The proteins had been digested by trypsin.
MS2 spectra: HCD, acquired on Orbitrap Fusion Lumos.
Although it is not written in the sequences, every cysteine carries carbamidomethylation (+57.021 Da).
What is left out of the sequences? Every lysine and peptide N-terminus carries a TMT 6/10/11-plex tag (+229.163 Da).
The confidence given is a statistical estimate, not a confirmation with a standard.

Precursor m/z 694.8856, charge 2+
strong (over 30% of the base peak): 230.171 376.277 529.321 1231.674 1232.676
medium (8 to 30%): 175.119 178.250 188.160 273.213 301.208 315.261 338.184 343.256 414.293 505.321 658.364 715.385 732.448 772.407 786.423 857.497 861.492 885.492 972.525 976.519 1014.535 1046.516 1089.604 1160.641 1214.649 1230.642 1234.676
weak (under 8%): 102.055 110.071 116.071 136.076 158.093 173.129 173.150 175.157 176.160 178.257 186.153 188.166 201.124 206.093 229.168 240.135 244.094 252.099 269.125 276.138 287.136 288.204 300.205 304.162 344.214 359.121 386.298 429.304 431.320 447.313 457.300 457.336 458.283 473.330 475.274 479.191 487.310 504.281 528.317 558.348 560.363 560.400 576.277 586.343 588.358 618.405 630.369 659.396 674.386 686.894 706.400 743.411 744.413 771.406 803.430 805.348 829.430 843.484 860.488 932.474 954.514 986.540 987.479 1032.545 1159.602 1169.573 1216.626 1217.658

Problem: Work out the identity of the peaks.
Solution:
- 102.055: imm E
- 158.093: y1-NH3
- 175.119: y1
- 230.171: intact tag
- 287.136: y2-NH3
- 304.162: y2
- 315.261: a1
- 343.256: b1
- 429.304: a2
- 457.300: b2
- 504.281: y4
- 558.348: a3
- 586.343: b3
- 674.386: y6
- 715.385: b4
- 786.423: b5
- 803.430: y7
- 857.497: a6
- 885.492: b6
- 932.474: y8
- 954.514: b7-H2O
- 972.525: b7
- 1046.516: y9
- 1214.649: b9

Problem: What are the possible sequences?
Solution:
- LNEEAVSIER	secure, 99%

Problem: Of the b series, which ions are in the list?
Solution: b1, b2, b3, b4, b5, b6, b7 and b9.